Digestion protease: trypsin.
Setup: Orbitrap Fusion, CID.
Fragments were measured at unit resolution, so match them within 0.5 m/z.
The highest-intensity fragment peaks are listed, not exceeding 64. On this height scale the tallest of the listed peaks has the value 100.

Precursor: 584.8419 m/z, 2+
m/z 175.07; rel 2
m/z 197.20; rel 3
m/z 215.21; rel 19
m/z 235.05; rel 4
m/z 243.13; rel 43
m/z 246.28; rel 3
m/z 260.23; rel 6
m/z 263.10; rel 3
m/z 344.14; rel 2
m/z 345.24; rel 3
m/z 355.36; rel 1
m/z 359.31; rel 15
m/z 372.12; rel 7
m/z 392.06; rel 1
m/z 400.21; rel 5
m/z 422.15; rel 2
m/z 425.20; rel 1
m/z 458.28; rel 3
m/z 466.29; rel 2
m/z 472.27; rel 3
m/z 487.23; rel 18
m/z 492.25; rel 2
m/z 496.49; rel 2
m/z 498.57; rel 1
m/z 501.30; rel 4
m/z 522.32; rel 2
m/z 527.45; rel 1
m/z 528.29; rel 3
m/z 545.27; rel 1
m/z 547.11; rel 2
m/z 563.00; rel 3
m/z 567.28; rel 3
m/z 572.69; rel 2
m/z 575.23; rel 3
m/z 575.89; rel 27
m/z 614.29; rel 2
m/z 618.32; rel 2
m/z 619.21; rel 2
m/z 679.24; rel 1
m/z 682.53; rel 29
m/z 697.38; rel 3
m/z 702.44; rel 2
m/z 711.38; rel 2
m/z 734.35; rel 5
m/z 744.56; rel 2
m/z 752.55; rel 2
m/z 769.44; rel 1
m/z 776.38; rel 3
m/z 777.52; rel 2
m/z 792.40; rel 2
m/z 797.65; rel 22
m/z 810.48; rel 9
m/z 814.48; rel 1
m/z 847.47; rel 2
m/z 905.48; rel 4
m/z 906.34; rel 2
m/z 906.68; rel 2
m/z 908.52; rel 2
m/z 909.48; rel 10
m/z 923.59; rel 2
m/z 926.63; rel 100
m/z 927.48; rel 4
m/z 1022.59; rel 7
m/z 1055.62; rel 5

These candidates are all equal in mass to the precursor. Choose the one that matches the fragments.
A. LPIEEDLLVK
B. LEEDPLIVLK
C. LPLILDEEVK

Choice B, LEEDPLIVLK. b and y ions that find a matching peak: 9 for A, 15 for B and 6 for C.

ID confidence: 99%
Peaks accounted for:
m/z 260.23: y2
m/z 359.31: y3
m/z 472.27: y4
m/z 682.53: y6
m/z 797.65: y7
m/z 926.63: y8
m/z 1055.62: y9
m/z 528.29: y9^2
m/z 243.13: b2
m/z 372.12: b3
m/z 487.23: b4
m/z 697.38: b6
m/z 810.48: b7
m/z 909.48: b8
m/z 1022.59: b9
m/z 215.21: a2
m/z 575.89: parent-H2O^2
m/z 927.48: y8 13C